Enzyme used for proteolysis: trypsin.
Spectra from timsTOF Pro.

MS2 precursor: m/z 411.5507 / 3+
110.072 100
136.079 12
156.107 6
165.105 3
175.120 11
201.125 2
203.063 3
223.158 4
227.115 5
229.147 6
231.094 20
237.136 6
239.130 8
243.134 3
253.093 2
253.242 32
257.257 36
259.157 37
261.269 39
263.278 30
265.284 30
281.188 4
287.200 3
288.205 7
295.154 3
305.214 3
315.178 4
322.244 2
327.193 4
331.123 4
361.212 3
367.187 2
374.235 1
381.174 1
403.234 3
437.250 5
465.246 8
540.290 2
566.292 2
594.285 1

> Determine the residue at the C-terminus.
R = arginine.

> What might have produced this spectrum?
[+304.2071]-C[+57.0215]EVHDLR [0.99]

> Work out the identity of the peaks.
175.120 y1, 288.205 y2, 403.234 y3, 540.290 y4, 465.246 b1, 594.285 b2, 437.250 a1, 566.292 a2, 110.072 imm H, 305.214 whole tag

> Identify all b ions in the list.
b1 and b2.